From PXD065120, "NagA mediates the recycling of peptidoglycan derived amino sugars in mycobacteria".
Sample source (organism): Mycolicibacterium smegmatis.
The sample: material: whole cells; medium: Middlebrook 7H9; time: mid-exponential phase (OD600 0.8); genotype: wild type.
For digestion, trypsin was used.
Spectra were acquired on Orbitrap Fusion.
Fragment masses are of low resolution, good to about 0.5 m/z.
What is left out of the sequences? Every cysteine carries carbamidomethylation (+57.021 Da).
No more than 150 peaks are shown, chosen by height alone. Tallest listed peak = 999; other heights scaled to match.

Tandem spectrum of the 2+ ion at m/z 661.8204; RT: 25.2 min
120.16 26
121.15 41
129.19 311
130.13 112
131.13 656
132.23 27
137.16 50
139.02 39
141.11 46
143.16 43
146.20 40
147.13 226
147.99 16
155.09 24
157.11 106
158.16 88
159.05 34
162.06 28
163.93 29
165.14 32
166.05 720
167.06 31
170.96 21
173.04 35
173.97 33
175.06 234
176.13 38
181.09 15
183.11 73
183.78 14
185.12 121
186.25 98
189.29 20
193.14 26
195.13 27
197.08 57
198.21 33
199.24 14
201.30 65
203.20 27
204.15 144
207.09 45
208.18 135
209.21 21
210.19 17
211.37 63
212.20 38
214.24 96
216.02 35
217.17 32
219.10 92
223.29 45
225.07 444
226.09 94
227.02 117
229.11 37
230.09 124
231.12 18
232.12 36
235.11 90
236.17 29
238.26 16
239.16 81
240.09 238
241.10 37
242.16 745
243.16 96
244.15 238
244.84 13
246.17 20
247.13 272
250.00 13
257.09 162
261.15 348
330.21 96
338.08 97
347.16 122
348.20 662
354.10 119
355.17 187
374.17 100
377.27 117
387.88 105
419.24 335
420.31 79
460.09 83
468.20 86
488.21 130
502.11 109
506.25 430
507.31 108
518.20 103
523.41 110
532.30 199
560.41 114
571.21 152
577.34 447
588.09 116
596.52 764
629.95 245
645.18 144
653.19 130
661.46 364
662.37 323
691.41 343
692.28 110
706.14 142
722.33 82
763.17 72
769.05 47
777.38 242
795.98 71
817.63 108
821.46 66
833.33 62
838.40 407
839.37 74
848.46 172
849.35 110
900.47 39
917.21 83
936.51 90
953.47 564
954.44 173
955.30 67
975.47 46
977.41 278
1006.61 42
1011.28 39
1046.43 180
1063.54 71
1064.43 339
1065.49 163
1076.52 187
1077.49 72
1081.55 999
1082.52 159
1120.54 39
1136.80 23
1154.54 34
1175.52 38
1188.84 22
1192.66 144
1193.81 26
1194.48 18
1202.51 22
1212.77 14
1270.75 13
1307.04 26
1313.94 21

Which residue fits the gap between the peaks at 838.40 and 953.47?
For a gap of 115.07, the match is aspartate (D), with residue mass 115.03.

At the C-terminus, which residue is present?
Lysine, K.

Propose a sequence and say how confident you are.
1) IQQDFNASASGGK | very strong

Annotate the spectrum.
immonium F (120.16); y1-H2O+ (129.19); y1+ (147.13); y2+ (204.15); a2+ (214.24); b2-NH3+ (225.07); b2+ (242.16); y3-NH3+ (244.15); y3+ (261.15); y4-H2O+ (330.21); y4+ (348.20); y5+ (419.24); y5+ 13C (420.31); b4-NH3+ (468.20); y6+ (506.25); y6+ 13C (507.31); y7+ (577.34); y8+ (691.41); y8+ 13C (692.28); y9-NH3+ (821.46); y9+ (838.40); y9+ 13C (839.37); y10+ (953.47); y10+ 13C (954.44); b9+ (975.47); y11-H2O+ (1063.54); y11+ (1081.55); y11+ 13C (1082.52)

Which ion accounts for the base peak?
Assignment for m/z 1081.55: y11+, i.e. the last 11 residues (QDFNASASGGK), charge 1+.

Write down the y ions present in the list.
y1, y2, y3, y4, y5, y6, y7, y8, y9, y10 and y11.

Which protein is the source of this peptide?
Catalase-peroxidase 2 (katG2, A0QXX7), residues 531 to 543.